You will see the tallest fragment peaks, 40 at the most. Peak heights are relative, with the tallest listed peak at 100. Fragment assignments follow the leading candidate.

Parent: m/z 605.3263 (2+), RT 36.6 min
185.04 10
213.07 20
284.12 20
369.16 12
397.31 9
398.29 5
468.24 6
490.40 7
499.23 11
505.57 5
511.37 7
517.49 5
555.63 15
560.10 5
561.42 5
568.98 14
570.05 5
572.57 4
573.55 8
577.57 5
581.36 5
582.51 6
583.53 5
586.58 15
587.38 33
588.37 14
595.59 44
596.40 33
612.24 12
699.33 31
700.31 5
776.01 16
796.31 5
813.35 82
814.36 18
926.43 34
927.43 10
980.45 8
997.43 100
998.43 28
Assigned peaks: 468.24 [y4] | 612.24 [y6] | 699.33 [y7] | 813.35 [y8] | 926.43 [y9] | 997.43 [y10] | 499.23 [y10++] | 555.63 [y11++] | 213.07 [b2] | 284.12 [b3] | 397.31 [b4] | 511.37 [b5] | 796.31 [y8-NH3] | 980.45 [y10-NH3] | 490.40 [y10-H2O++] | 581.36 [b6-NH3] | 185.04 [a2] | 369.16 [a4] | 700.31 [y7 isotope] | 814.36 [y8 isotope] | 927.43 [y9 isotope] | 998.43 [y10 isotope]
Putative peptide: VLAINSGSSSFK
ID confidence: 99%
Modified residues: none; Molecular formula: C53H88N14O18; Intensity explained: 67%; Neutral mass: 1208.638 Da; Stretches of unproven order: G7-S8, S9-K12

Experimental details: Digestion protease: trypsin. Spectra from LTQ Orbitrap Velos, fragmentation method CID. Low-resolution MS/MS; allow 0.5 m/z on fragment masses.